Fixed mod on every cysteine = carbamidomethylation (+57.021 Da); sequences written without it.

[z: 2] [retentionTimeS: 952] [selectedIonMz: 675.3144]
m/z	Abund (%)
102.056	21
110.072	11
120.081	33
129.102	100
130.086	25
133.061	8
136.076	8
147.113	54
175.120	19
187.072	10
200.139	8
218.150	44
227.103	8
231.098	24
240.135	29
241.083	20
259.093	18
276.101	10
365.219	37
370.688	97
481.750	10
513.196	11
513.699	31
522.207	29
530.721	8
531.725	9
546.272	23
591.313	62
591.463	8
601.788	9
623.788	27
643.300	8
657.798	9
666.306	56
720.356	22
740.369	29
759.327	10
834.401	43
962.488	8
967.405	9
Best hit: EEEKNEPEFAK (prob. 0.99)
Elemental formula: C58H88N14O23 | Calculated monoisotopic mass: 1348.6147 Da | Mass error: -0.3 ppm | Matched intensity: 63% | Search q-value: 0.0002 | Observed mass: 1348.614 Da | Order not fixed by the main ion series: P7-E8
Identified fragments: 147.113 y1; 218.150 y2; 365.219 y3; 591.313 y5; 720.356 y6; 834.401 y7; 962.488 y8; 481.750 y8++; 546.272 y9++; 259.093 b2; 129.102 y1-H2O; 130.086 y1-NH3; 200.139 y2-H2O; 601.788 y10-H2O++; 241.083 b2-H2O; 967.405 b8-H2O; 102.056 a1; 231.098 a2; 666.306 parent-H2O++; 227.103 int(EP); 120.081 imm F

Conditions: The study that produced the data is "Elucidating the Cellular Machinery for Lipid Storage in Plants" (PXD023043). Species of origin: Nicotiana benthamiana. Sample details: material: leaf GFP affinity capture eluate; extract: GFP-Trap pull-down, in-gel trypsin digest. Proteolytic enzyme: trypsin. These spectra were measured on Q Exactive.